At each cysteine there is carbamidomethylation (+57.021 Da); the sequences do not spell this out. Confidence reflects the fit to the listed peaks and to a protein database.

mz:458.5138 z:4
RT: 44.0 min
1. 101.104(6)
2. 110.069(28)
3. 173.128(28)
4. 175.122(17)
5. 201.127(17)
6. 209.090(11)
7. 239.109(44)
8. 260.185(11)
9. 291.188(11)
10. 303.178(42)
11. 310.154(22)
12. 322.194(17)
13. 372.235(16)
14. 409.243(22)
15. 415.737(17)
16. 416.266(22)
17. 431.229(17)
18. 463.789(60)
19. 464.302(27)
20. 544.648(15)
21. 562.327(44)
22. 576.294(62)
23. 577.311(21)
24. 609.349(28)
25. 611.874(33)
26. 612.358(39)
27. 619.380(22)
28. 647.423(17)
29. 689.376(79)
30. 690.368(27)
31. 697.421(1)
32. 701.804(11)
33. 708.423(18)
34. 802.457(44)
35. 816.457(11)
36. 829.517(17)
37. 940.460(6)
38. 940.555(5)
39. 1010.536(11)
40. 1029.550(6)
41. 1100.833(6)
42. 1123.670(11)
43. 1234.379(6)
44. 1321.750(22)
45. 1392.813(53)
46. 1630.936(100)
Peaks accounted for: y1 175.12; y3 303.18; y4 416.27; y5 576.29; y6 689.38; y7 802.46; y9 1010.54; y10^2+ 562.33; y13 1392.81; y15 1630.94; b12-18^2+ 619.38; a2 173.13; internal-THA 310.15; imm H 110.07
Peptide matches:
1. TVTHAVVLAHLICLGAR - confident, 99%
PTMs: only the fixed ones; Molecular formula: C81H139N25O21S; Mass error: -2.0 ppm; Order not fixed by the main ion series: T1-V2, T3-H4, A5-V7, A9-H10, G15-A16

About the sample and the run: Peptides were generated by digestion with trypsin.